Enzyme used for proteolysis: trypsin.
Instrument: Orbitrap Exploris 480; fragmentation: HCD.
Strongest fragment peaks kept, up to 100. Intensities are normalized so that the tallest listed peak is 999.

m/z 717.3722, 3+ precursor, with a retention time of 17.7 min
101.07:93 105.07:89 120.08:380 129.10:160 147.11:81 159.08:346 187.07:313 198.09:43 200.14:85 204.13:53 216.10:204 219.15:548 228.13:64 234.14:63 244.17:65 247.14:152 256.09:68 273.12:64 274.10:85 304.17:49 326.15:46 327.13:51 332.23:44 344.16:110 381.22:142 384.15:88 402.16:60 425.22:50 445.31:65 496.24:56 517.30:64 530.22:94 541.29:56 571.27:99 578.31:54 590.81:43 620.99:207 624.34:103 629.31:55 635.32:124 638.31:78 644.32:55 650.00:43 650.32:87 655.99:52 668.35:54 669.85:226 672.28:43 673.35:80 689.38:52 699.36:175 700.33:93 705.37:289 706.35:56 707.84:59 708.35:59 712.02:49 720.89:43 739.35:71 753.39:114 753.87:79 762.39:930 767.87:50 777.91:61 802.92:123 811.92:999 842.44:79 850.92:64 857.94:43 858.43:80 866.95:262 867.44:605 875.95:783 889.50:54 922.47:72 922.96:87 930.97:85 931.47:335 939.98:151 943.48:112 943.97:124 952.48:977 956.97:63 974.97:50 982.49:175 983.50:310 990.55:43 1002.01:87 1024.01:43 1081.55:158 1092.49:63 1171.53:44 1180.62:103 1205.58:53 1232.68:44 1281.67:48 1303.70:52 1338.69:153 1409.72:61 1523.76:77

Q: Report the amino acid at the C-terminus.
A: Lysine, K.

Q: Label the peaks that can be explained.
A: 147.11 = y1, 204.13 = y2, 332.23 = y3, 445.31 = y4, 689.38 = y6, 889.50 = y8, 990.55 = y9, 1232.68 = y12, 1303.70 = y13, 720.89 = y14^2, 777.91 = y15^2, 842.44 = y16^2, 952.48 = y18^2, 635.32 = y18^3, 1002.01 = y19^2, 668.35 = y19^3, 247.14 = b2, 304.17 = b3, 129.10 = y1-H2O, 943.48 = y18-H2O^2, 943.97 = y18-NH3^2, 219.15 = a2, 120.08 = imm(F)

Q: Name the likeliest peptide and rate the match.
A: FVGYENHAGGKTSLEDLKGK [99%]
Probably co-isolated: DASQQVNAGTVVDKDKDFSK [z=3] - 187.07 = b2, 234.14 = y2, 274.10 = b3, 381.22 = y3, 402.16 = b4, 496.24 = y4, 530.22 = b5, 982.49 = y8, 1081.55 = y9, 1180.62 = y10, 1281.67 = y11, 1338.69 = y12, 1409.72 = y13, 1523.76 = y14